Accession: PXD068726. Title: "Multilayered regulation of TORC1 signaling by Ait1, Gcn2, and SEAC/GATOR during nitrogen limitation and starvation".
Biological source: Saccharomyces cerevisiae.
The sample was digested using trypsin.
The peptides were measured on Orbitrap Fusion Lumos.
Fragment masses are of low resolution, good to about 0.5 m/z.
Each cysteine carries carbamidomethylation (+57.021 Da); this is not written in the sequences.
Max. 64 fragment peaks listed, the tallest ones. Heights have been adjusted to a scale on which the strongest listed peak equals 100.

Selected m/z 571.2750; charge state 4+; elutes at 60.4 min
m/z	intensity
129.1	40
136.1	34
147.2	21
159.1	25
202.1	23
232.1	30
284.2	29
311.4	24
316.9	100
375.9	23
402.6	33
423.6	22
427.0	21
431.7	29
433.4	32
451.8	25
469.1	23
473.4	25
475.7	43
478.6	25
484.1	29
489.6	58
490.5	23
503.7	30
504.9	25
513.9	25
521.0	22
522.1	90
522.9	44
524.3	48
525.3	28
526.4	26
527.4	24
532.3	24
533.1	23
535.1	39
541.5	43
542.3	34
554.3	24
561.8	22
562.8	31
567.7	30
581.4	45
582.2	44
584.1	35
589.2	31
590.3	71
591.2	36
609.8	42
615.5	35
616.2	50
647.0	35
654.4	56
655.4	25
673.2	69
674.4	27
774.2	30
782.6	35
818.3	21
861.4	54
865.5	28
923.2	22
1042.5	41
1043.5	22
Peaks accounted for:
ion	m/z
b10++	590.3
y7	673.2
b8++	489.6
y9	861.4
y6	616.2
b10-H3PO4++	541.5
y1-H2O	129.1
b11++	647.0
b7++	433.4
y8	774.2
b13+++	503.7
b9-H3PO4++	484.1
y2	284.2
b11+++ or y9++	431.7
b7	865.5
y7 isotope	674.4
y14+++	473.4
y1	147.2
Match: KRSST[Phospho]PQISNIESTGSGGMHK
Est. probability: 50%
Also possible: KRSS[Phospho]TPQISNIESTGSGGMHK - 25%; KRS[Phospho]STPQISNIESTGSGGMHK - 20%
Neutral mass: 2281.071 Da